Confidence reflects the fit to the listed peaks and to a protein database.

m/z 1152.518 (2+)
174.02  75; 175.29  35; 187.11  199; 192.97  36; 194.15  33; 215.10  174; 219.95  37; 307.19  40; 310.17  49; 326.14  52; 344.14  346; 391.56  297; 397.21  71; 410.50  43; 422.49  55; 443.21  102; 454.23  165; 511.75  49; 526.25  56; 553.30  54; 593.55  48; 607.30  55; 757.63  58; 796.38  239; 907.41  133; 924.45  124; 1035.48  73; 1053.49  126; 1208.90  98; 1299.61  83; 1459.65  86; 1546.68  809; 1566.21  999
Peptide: DVEVDSISC[Carbamidomethyl]FVEQGGEVGSYK (confidence 99%)
Calculated monoisotopic mass: 2303.0264 Da
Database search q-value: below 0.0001
Protein: Pyruvate kinase (A0A5K4EZZ9)
Position in protein: 186-206
Taxon: Schistosoma mansoni
Observed mass: 2303.021 Da
Annotation: y2 at 310.17; y3 at 397.21; y4 at 454.23; y5 at 553.30; y8 at 796.38; y9 at 924.45; y10 at 1053.49; y12 at 1299.61; y13 at 1459.65; y14 at 1546.68; b2 at 215.10; b3 at 344.14; b4 at 443.21; y9-NH3 at 907.41; y10-H2O at 1035.48; b3-H2O at 326.14; a2 at 187.11

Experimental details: Sample from Schistosoma mansoni. Peptides were produced with trypsin as the protease. MS used: Q Exactive HF.